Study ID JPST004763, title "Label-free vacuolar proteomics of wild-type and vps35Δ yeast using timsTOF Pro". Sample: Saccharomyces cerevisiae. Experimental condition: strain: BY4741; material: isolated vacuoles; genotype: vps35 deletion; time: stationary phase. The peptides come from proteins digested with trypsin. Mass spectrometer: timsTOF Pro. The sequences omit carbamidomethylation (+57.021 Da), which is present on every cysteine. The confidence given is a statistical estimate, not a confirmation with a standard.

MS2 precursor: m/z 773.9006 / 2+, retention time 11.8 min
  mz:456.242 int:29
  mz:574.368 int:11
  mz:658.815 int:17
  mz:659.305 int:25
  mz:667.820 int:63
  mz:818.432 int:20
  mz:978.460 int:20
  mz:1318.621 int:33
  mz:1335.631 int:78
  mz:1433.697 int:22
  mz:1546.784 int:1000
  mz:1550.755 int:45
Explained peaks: 574.368 (y5+); 818.432 (y7+ +DE); 978.460 (y8+ +C); 667.820 (y11++ +QDL); 1433.697 (y12+ +V); 456.242 (b4+); 658.815 (y11-H2O++); 659.305 (y11-NH3++); 1546.784 (precursor+)
Top hit: LVQDLCDETGIRK [secure, 99%]
Precursor error: +2.9 ppm
Matched intensity: 89%
Taxon: Saccharomyces cerevisiae
Measured neutral mass: 1545.787 Da
Order taken from the database: Q3-D4, D7-E8, T9-K13